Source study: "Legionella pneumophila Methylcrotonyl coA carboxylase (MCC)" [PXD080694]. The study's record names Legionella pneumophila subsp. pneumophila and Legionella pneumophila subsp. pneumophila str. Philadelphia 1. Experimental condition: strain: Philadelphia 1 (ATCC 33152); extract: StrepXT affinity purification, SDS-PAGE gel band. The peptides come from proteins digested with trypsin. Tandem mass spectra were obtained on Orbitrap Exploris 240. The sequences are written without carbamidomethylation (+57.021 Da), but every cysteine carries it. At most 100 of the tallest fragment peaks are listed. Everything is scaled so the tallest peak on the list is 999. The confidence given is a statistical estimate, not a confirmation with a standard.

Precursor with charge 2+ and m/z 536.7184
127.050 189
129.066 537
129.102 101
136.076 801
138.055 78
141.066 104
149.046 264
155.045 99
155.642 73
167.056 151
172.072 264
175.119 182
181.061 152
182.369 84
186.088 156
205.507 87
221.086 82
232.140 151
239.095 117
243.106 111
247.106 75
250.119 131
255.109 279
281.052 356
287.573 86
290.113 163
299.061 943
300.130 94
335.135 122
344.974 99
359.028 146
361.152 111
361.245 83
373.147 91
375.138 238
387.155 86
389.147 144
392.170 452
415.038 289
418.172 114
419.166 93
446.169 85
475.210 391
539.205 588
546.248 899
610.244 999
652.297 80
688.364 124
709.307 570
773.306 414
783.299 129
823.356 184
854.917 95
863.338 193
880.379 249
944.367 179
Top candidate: GAGNYAM[+15.9949]CGR (0.99)
PTMs: oxidation on M7
Elemental formula: C41H65N15O15S2
Calculated monoisotopic mass: 1071.4226 Da
Bond coverage: 8 of 9
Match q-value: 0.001
Source protein: Propionyl CoA carboxylase beta subunit (lpg1827, Q5ZUH1)
Specificity: one end was not made by the enzyme
Peak annotations:
- 610.244: y5
- 546.248: y5-CH4SO
- 136.076: Y immonium
- 539.205: y4
- 709.307: y6-CH4SO
- 129.066: b2
- 392.170: y3
- 773.306: y6
- 475.210: y4-CH4SO
- 823.356: y7-CH4SO
- 175.119: y1
- 944.367: y8
- 186.088: b3
- 232.140: y2
- 335.135: internal GNY
- 243.106: internal AGN
- 300.130: b4
- 387.155: y6 2+
- 446.169: b5-NH3